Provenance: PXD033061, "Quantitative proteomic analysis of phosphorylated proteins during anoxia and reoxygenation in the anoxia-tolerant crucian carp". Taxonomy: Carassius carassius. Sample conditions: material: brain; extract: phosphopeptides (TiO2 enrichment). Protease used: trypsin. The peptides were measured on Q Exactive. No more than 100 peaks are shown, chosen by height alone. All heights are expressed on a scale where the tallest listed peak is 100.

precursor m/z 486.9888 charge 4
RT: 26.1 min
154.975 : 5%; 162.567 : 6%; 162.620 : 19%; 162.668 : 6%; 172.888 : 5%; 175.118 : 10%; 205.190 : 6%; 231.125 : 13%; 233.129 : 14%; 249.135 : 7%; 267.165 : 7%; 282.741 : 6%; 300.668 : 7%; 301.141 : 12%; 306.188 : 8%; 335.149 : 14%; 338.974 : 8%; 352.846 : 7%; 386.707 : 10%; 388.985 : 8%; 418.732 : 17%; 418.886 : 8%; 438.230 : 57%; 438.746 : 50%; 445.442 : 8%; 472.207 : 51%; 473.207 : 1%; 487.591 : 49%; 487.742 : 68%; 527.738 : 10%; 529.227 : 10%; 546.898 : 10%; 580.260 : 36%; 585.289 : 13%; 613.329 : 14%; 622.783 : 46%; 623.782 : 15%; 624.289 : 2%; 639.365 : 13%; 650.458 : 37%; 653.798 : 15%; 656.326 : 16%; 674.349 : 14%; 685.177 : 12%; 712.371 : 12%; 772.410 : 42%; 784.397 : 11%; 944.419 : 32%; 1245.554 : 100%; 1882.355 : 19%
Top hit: KHPYLFSQC[Carbamidomethyl]QAIHC[Carbamidomethyl]R
Posterior probability: 99%
Modified residues: carbamidomethylation on C9 and carbamidomethylation on C14
Elemental formula: C85H129N27O22S2
Theoretical neutral mass: 1943.9247 Da
Mass error: +0.7 ppm
Protein match: Leukotriene A(4) hydrolase (lta4h, A0A6P6LGG8)
Position in protein: 127-141
Precursor neutral mass: 1943.926 Da
Order not shown by the fragments: K1-L5, S7-Q8
Annotated peaks:
y1: 175.12
b2-17: 249.14
y2: 335.15
y3: 472.21
y3+i: 473.21
y9(2+): 580.26
y4: 585.29
b5: 639.37
y10(2+): 653.80
y5: 656.33
y6: 784.40
y7: 944.42